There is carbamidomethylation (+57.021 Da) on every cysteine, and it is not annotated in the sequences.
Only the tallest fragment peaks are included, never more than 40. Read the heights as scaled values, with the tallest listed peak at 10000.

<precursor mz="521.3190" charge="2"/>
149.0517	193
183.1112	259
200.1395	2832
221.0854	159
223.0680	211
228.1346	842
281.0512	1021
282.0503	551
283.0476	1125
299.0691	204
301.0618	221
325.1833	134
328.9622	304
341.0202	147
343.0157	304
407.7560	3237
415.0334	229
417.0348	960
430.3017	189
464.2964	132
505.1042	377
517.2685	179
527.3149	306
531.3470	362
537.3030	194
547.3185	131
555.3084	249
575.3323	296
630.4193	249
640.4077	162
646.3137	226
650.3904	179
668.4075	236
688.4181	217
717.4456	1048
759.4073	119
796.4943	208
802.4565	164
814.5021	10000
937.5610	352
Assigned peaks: {"200.1395": "a2", "228.1346": "b2", "325.1833": "b3", "407.7560": "y8²⁺", "430.3017": "y4", "464.2964": "y9²⁺", "531.3470": "y5", "630.4193": "y6", "717.4456": "y7", "796.4943": "y8-H2O", "814.5021": "y8"}
Peptide: NLPSVTGLLK, almost certain, 99%
Elemental formula: C47H84N12O14 | Intensity explained: 67% | Backbone bonds with an ion: 6 of 9 | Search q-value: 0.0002 | Neutral mass: 1040.623 Da

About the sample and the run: Taxon: Sus scrofa domesticus. Sperm pellets extracted in urea/thiourea/CHAPS buffer, cleaned by 1D SDS-PAGE, in-gel trypsin digestion; nanoLC C18 180 min gradient on TripleTOF 5600, data-dependent acquisition for the spectral library and SWATH for quantification. The sample: material: spermatozoa. Digest: trypsin. Instrument = TripleTOF 5600.